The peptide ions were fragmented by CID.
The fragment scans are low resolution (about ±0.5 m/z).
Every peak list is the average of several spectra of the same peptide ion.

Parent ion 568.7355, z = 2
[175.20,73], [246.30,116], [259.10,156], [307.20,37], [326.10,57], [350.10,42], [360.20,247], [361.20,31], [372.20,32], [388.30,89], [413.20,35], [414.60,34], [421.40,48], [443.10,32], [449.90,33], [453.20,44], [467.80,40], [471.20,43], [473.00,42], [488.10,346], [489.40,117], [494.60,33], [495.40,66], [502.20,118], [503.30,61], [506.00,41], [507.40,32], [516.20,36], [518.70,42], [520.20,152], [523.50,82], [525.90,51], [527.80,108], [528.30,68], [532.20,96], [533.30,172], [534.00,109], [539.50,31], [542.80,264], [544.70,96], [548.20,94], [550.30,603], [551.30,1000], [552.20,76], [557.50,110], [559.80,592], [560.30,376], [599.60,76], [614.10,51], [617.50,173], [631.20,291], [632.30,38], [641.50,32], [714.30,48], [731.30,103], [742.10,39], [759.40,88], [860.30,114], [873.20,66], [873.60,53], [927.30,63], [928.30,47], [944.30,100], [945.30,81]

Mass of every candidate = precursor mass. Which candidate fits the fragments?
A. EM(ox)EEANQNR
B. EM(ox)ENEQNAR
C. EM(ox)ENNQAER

B, that is, EM(ox)ENEQNAR.

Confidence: firm, 99%
Annotated peaks:
mz,ion
175.20,y1 +R
246.30,y2 +A
360.20,y3 +N
488.10,y4 +Q
617.50,y5 +E
731.30,y6 +N
860.30,y7 +E
520.20,b4
471.20,y4-NH3
714.30,y6-NH3
259.10,b2-H2O
388.30,b3-H2O
502.20,b4-H2O
631.20,b5-H2O
759.40,b6-H2O
873.20,b7-H2O
944.30,b8-H2O
559.80,p-H2O^2
361.20,y3 13C